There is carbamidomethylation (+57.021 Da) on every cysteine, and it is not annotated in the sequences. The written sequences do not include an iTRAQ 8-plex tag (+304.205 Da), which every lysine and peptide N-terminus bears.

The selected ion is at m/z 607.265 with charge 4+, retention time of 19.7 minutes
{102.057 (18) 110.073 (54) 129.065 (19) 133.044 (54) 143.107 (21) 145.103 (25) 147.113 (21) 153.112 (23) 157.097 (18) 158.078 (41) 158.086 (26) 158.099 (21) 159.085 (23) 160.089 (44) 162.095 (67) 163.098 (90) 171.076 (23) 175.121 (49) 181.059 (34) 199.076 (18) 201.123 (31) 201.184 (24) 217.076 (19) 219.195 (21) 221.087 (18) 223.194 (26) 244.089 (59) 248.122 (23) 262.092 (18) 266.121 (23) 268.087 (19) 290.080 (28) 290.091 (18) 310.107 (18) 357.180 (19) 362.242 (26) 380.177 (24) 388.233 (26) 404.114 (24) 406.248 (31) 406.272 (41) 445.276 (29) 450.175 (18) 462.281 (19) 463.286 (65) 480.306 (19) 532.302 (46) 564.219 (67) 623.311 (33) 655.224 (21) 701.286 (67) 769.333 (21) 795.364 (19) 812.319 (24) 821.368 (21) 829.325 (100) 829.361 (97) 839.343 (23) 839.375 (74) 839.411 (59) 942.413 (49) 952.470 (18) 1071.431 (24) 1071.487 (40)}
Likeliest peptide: TGCTDINECEIGAHNCDR
How sure: secure
Modifications: only the fixed ones
Theoretical neutral mass: 2425.0363 Da
Bond coverage: 10 of 17
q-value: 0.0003
Protein match: Fibrillin 1 (FBN1, A0ABI7XLN5)
Residues: 1318-1335
Taxon: Felis catus
Measured neutral mass: 2425.031 Da
Residues whose order the peaks leave open: T1-G2, T4-D5, N7-E10, G12-A13, C16-D17
Peak identities:
{102.057 (18)[none] 110.073 (54)[imm(H)] 129.065 (19)[none] 133.044 (54)[imm(C(cam))] 143.107 (21)[none] 145.103 (25)[none] 147.113 (21)[none] 153.112 (23)[none] 157.097 (18)[none] 158.078 (41)[none] 158.086 (26)[none] 158.099 (21)[none] 159.085 (23)[none] 160.089 (44)[none] 162.095 (67)[none] 163.098 (90)[none] 171.076 (23)[none] 175.121 (49)[y1] 181.059 (34)[none] 199.076 (18)[none] 201.123 (31)[none] 201.184 (24)[none] 217.076 (19)[y3-NH3++] 219.195 (21)[none] 221.087 (18)[none] 223.194 (26)[none] 244.089 (59)[none] 248.122 (23)[none] 262.092 (18)[none] 266.121 (23)[none] 268.087 (19)[none] 290.080 (28)[none] 290.091 (18)[none] 310.107 (18)[none] 357.180 (19)[none] 362.242 (26)[none] 380.177 (24)[none] 388.233 (26)[none] 404.114 (24)[none] 406.248 (31)[none] 406.272 (41)[none] 445.276 (29)[b2-H2O] 450.175 (18)[y3] 462.281 (19)[none] 463.286 (65)[b2] 480.306 (19)[none] 532.302 (46)[none] 564.219 (67)[y4] 623.311 (33)[b3] 655.224 (21)[none] 701.286 (67)[y5] 769.333 (21)[none] 795.364 (19)[none] 812.319 (24)[y7-NH3] 821.368 (21)[b5-H2O] 829.325 (100)[y7] 829.361 (97)[none] 839.343 (23)[none] 839.375 (74)[b5] 839.411 (59)[none] 942.413 (49)[y8] 952.470 (18)[b6] 1071.431 (24)[none] 1071.487 (40)[none]}

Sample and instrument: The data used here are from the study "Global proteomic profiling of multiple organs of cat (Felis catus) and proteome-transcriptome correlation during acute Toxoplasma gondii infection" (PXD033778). The sample was taken from Felis catus. Experimental condition: time: 7 days post-infection. Proteolysis: trypsin. Analysis was carried out on TripleTOF 5600.